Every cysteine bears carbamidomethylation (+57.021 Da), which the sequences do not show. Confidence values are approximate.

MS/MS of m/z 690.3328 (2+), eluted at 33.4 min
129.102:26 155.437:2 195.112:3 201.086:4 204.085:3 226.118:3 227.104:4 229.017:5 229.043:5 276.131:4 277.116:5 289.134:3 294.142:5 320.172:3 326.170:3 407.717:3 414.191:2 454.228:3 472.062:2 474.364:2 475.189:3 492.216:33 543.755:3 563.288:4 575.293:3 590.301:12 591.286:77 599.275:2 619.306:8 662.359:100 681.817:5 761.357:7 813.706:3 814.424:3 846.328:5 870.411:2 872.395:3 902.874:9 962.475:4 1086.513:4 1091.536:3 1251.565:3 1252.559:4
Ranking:
1. KCEASGKPEVQF, very likely, 90%
Formula: C59H94N16O20S
Error: -2.9 ppm
Share of listed intensity explained: 16%
Neutral mass: 1378.651 Da
Fragment assignments: 619.31 y5 | 761.36 b7 | 277.12 y2-NH3 | 294.14 y2 | 681.82 precursor-NH3^2+ | 1086.51 b10 | 276.13 y2-H2O | 1252.56 y11 iso1 | 962.48 y9 | 1251.57 y11 | 1091.54 y10 | 543.76 b10^2+ | 289.13 b2 | 599.28 b11-NH3^2+

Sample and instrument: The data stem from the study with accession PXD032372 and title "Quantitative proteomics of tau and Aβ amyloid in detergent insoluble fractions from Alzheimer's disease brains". Sample origin: Homo sapiens. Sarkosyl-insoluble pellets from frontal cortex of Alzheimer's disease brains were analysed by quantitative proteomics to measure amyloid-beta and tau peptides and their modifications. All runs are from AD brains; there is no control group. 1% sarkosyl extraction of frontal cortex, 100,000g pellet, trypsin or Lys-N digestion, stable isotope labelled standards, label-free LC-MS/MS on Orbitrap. The sample: material: frontal cortex; clinical group: Alzheimer's disease. Proteins were digested with Lys-N. Instrument: Orbitrap Eclipse (fragmentation by HCD).